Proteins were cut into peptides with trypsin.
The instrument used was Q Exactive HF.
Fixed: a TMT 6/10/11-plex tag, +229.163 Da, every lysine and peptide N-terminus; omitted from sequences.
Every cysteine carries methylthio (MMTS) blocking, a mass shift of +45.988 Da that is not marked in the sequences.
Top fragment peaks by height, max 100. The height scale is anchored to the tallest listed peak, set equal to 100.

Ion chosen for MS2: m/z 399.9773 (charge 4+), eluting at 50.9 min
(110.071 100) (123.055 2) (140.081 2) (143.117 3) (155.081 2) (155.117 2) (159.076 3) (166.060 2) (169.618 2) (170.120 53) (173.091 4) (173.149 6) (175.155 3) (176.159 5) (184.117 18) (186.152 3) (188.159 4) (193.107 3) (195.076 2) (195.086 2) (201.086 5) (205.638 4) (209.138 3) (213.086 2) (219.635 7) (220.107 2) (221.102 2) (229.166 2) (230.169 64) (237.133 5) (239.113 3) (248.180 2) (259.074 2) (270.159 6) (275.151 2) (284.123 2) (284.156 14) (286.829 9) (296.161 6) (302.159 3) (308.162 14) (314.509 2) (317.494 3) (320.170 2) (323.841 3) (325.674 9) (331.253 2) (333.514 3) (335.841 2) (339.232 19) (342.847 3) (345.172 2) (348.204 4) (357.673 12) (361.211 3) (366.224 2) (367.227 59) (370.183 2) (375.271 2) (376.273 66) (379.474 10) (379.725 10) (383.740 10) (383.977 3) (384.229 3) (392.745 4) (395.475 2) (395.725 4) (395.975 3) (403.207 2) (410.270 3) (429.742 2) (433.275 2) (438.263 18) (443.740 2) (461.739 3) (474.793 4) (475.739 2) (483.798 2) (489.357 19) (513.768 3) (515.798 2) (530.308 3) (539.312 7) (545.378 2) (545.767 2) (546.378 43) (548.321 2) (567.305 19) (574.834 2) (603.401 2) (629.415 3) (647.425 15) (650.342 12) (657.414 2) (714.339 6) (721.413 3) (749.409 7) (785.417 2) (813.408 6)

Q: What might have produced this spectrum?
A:
1. HAEM[Oxidation]VHTGLK (99%)

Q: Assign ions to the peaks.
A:
mz,ion
376.273,y1
489.357,y2
546.378,y3
647.425,y4
392.745,y5++
515.798,y7++
367.227,b1
184.117,b1++
438.263,b2
219.635,b2++
567.305,b3
284.156,b3++
714.339,b4
357.673,b4++
813.408,b5
475.739,b6++
317.494,b6+++
370.183,b8+++
629.415,y4-H2O
383.740,y5-H2O++
384.229,y5-NH3++
433.275,y6-H2O++
483.798,y7-CH4SO++
275.151,b3-H2O++
650.342,b4-CH4SO
749.409,b5-CH4SO
545.767,b8-H2O++
339.232,a1
410.270,a2
539.312,a3
785.417,a5
383.977,precursor-CH4SO++++
395.475,precursor-H2O++++
159.076,internal-TG
173.091,internal-AE-CO
201.086,internal-AE
209.138,internal-VH-CO
221.102,internal-HT-H2O
237.133,internal-VH
239.113,internal-HT
110.071,Imm-H
230.169,whole tag
395.725,precursor-H2O++++ M+1
395.975,precursor-H2O++++ M+2

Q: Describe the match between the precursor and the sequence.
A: The deviation from the calculated m/z of 399.9788 is -3.7 ppm.

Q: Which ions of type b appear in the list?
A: b1, b2, b3, b4, b5, b6 and b8.

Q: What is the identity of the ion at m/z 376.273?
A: At m/z 376.273: y1, corresponding to the last residue (K), charge 1+.